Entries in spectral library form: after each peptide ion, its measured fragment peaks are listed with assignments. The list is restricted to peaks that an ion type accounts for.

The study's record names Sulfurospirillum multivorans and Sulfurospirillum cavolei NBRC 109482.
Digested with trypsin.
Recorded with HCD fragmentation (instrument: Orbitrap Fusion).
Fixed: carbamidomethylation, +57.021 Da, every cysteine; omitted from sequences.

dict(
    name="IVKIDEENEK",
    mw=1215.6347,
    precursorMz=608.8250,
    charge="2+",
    x=[502.75,129.10,876.40,1004.49,185.16,763.31,552.28,213.16,648.28,494.24,454.34,228.17,147.11,1103.56,858.39,390.20,519.24,341.25,986.48,130.09,987.47,276.16,569.37,258.14,357.21,436.33,859.38,373.17,630.27,501.23,242.19,746.28,600.32,244.09,493.74,698.41,941.50,1070.54,745.30,599.82,488.16,374.12,373.14,827.45,426.34],
    RelativeIntensity=[999,810,799,737,568,538,272,195,174,158,114,100,91,82,78,74,66,64,42,39,36,35,30,28,28,26,23,21,21,19,18,17,17,16,16,14,14,14,13,13,12,12,11,11,11],
    ann=["y8²⁺","y1-H2O","y7","y8","a2","y6","y9²⁺","b2","y5","y8-NH3²⁺","b4","internal-VK","y1","y9","y7-H2O","y3","y4","b3","y8-H2O","y1-NH3","y8-NH3","y2","b5","y2-H2O","internal-KID","b4-H2O","y7-NH3","y3-NH3","y5-H2O","y4-H2O","internal-KI","y6-NH3","precursor-NH3²⁺","internal-EN","y8-H2O²⁺","b6","b8","b9","y6-H2O","precursor-H2O²⁺","internal-DEEN","internal-DEE","internal-EEN","b7","a4"]
)
Assignment confidence: 99%

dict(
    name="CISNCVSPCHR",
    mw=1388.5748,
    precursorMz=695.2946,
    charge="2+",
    x=[246.13,1116.47,656.29,569.26,274.12,915.39,755.36,1029.44,175.12,133.04,558.74,686.78,361.15,1099.44,362.11,475.20,686.29,312.18,635.23],
    RelativeIntensity=[999,727,588,424,273,236,228,194,142,140,118,114,102,85,61,61,59,57,47],
    ann=["a2","y9","y5","y4","b2","y7","y6","y8","y1","a1","y9²⁺","precursor-NH3²⁺","b3","y9-NH3","internal-SNC","b4","precursor-H2O²⁺","y2","b5"]
)
Assignment confidence: 99%